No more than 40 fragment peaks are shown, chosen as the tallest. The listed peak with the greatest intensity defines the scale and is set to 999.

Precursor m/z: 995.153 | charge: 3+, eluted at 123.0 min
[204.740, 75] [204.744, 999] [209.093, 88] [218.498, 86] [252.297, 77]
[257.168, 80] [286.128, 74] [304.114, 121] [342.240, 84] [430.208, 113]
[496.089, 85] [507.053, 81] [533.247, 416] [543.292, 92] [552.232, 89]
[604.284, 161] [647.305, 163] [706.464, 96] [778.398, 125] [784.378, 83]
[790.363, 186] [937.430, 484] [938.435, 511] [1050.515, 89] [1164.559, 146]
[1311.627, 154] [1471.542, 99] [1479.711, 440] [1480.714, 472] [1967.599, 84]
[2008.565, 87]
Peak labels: y7 M+1 at 938.435, y7 at 937.430, y12 M+1 at 1480.714, y12 at 1479.711, y4 at 533.247, y6 at 790.363, b6-H2O at 647.305, y5 at 604.284, y10 at 1311.627, y9 at 1164.559, b7 at 778.398, b3 at 304.114, int NPAF at 430.208, int PAFNL at 543.292, y8 at 1050.515, b5 at 552.232
Best hit: TSDFTLLELNNAANPAFNLFWAGWDR
Estimated confidence: 90%
Intensity explained: 63%; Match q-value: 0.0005; Protein: Protease 1 (P15636); Neutral mass: 2982.437 Da; Cleavage: one end was not made by the enzyme; Order not fixed by the main ion series: T1-D3, F4-T5, E8-N14, P15-A16, G23-R26

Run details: Proteolytic enzyme: trypsin. Spectrometer: Q Exactive.